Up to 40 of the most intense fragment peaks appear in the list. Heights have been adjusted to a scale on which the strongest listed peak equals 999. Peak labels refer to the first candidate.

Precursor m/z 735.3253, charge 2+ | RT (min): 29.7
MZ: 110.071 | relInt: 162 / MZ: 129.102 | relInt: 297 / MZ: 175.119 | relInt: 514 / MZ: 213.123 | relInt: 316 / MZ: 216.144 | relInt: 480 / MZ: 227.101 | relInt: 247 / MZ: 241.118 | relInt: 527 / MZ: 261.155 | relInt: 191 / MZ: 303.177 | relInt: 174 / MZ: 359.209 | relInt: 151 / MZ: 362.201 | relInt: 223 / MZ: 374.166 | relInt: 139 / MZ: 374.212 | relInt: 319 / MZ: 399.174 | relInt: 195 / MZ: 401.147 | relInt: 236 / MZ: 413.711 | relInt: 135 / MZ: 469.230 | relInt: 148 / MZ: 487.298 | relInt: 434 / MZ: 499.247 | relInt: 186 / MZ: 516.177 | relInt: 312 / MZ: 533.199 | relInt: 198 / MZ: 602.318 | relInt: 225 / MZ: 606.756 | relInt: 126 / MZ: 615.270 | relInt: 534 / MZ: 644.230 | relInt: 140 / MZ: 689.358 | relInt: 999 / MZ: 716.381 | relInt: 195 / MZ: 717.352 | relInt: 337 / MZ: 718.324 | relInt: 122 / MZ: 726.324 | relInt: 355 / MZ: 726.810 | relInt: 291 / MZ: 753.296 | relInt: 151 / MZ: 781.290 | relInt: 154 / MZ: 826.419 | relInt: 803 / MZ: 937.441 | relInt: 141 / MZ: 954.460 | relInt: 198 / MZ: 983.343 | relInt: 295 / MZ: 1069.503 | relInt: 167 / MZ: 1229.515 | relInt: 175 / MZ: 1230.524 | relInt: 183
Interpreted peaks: 175.119 y1; 303.177 y2; 374.212 y3; 487.298 y4; 602.318 y5; 689.358 y6; 826.419 y7; 413.711 y7^2; 954.460 y8; 1069.503 y9; 1229.515 y10; 615.270 y10^2; 241.118 b2; 401.147 b3; 516.177 b4; 644.230 b5; 781.290 b6; 983.343 b8; 937.441 y8-NH3; 469.230 y8-NH3^2; 606.756 y10-NH3^2; 213.123 a2; 753.296 a6; 726.324 p-H2O^2; 726.810 p-NH3^2; 110.071 Imm-H; 1230.524 y10 M+1
Candidate sequences:
1) (+26.02)-VDC(+57.02)DQHSDIAQR (probable)
PTMs: an acetaldehyde adduct on the N-terminus and carbamidomethylation on C3 | Share of listed intensity explained: 73% | Bonds covered: 10 of 11 | From protein: Endoplasmic reticulum resident protein 44 (Erp44, Q9D1Q6) | Taxon: Mus musculus

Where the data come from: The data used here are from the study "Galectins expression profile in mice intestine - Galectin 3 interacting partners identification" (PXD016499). The analysed material came from Mus musculus. The sample: strain: C57BL/6; material: jejunum enterocytes. Proteolytic enzyme: trypsin. Fragmentation mode: HCD.